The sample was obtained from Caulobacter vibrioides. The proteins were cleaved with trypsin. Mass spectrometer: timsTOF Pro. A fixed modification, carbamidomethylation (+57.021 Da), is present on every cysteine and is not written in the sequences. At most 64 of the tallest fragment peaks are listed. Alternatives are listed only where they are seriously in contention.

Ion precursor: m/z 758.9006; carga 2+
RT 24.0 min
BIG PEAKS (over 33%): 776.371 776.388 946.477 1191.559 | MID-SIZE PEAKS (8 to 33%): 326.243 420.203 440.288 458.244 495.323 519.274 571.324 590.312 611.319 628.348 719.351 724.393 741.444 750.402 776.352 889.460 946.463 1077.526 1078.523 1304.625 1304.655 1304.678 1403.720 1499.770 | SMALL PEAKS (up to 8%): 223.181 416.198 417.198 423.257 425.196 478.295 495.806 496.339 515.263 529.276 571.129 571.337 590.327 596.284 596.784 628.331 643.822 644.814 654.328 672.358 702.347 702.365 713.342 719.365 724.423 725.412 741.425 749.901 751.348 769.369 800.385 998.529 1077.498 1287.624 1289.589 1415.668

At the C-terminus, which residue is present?
Lysine, written K.

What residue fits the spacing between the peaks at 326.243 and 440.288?
The difference is 114.045, which corresponds to asparagine (N), residue mass 114.043.

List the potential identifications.
IVLNMGIGEAVADSK
Estimated confidence: near certain
Alternatives: n/a

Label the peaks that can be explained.
776.371: y8
1191.559: y12
946.477: y10
590.312: y6
889.460: y9
1304.655: y13
1403.720: y14
1077.526: y11
440.288: b4
628.348: b6
420.203: y4
519.274: y5
719.351: y7
326.243: b3
724.393: b7-NH3
611.319: b6-NH3
750.402: precursor-NH3²⁺
571.324: b5
458.244: int(VLNM)
702.365: y14²⁺
998.529: b10
749.901: precursor-H2O²⁺
643.822: y13-H2O²⁺
423.257: b4-NH3
596.784: y12²⁺ iso1
741.425: b7
596.284: y12²⁺
1287.624: y13-NH3

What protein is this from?
Large ribosomal subunit protein uL5 (rplE, Q9A8U1), residues 40 to 54.

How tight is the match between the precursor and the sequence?
Theory gives m/z 758.9056; the error is then -6.6 ppm.

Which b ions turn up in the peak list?
b3, b4, b5, b6, b7 and b10.